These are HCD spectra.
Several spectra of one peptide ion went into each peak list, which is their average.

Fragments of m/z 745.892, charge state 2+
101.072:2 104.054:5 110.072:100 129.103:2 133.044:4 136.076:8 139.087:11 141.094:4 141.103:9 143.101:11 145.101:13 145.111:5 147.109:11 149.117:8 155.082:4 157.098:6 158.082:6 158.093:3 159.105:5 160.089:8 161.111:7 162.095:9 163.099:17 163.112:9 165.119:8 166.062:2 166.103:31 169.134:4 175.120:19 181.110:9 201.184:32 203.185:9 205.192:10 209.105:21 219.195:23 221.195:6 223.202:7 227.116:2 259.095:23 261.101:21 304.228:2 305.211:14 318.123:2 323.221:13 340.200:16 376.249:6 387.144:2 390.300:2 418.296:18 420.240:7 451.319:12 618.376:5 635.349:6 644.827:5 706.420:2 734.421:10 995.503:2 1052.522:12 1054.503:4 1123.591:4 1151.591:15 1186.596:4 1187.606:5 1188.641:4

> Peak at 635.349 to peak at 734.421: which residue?
Measured gap 99.072 versus residue mass 99.068: a match to valine (V).

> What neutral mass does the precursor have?
Result 1489.769 Da; calc: (m/z − 1.00728) × 2.

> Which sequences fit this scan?
[iTRAQ8plex]-IC[Carbamidomethyl]GVC[Carbamidomethyl]TGVHAL (very high)

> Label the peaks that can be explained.
110.072 (H immonium); 418.296 (b1); 340.200 (y3); 1151.591 (b8); 305.211 (cleaved tag); 1052.522 (b7); 734.421 (b4); 635.349 (b3); 644.827 (b9^2+); 1123.591 (a8); 133.044 (C(cam) immonium); 706.420 (a4); 390.300 (a1); 995.503 (b6)

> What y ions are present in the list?
y3.

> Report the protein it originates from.
Hydrogenase-1 large chain (hyaB, P0ACD8), residues 75 to 85.